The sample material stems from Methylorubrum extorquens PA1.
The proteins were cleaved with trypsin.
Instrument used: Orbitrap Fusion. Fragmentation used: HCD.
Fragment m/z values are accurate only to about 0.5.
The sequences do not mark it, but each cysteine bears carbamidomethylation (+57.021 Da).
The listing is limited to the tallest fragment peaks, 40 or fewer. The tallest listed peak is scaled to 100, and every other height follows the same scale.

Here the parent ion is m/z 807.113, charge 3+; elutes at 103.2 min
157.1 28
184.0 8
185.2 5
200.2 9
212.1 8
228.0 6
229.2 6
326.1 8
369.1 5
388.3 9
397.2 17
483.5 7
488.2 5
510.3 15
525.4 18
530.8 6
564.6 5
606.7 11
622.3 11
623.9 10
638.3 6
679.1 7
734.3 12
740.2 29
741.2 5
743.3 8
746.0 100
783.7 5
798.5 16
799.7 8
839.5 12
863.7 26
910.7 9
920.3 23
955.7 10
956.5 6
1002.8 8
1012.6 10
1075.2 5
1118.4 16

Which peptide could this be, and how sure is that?
- AIPNNAILQQLGYLANSLHGVGR (confident, 99%)

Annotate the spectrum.
388.3 is y4 | 525.4 is y5 +H | 638.3 is y6 +L | 839.5 is y8 +NS | 910.7 is y9 +A | 622.3 is y12 2+ +GYL | 679.1 is y13 2+ +L | 743.3 is y14 2+ +Q | 863.7 is y16 2+ +LQ | 920.3 is y17 2+ +I | 955.7 is y18 2+ +A | 1012.6 is y19 2+ +N | 1118.4 is y21 2+ +PN | 746.0 is y21 3+ | 783.7 is y22 3+ +I | 510.3 is b5 | 157.1 is y1-H2O or a2

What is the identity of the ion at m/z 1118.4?
At m/z 1118.4 the ion is y21 2+, which denotes the last 21 residues (PNNAILQQLGYLANSLHGVGR), charge 2+.

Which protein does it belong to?
Phosphoenolpyruvate carboxylase (TK0001_0777, A0A2N9AJ52), residues 739 to 761 (shared; other genes: 1).

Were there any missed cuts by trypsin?
Zero.